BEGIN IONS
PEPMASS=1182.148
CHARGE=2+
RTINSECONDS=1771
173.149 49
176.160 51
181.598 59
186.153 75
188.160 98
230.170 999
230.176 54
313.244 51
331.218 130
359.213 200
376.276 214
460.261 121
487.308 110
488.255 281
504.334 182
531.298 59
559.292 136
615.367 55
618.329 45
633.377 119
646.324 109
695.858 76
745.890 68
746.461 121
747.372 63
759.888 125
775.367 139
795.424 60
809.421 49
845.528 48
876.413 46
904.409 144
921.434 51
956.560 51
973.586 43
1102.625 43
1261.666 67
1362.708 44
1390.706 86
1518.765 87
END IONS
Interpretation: [TMT6plex]-EEASEEK[TMT6plex]EQVLEQK[TMT6plex] - 99%
Formula: C93[13C]12H174N21[15N]3O36; Explained intensity: 87%; Cleavages seen: 13 of 13; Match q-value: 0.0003
Peak assignments: 230.170 -> intact tag | 331.218 -> a1 | 359.213 -> b1 | 376.276 -> y1 | 460.261 -> a2 | 487.308 -> y2-17 | 488.255 -> b2 | 504.334 -> y2 | 531.298 -> a3 | 559.292 -> b3 | 615.367 -> y3-18 | 618.329 -> a4 | 633.377 -> y3 | 646.324 -> b4 | 695.858 -> b8(2+) | 746.461 -> y4 | 747.372 -> a5 | 759.888 -> b9(2+) | 775.367 -> b5 | 809.421 -> b10(2+) | 845.528 -> y5 | 876.413 -> a6 | 904.409 -> b6 | 956.560 -> y6-17 | 973.586 -> y6 | 1102.625 -> y7 | 1261.666 -> b7 | 1362.708 -> a8 | 1390.706 -> b8 | 1518.765 -> b9

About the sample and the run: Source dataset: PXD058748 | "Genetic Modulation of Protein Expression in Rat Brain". Source species: Rattus norvegicus. Sample conditions: material: whole brain. The protein sample was treated with trypsin for digestion. Instrument: Orbitrap Fusion, HCD.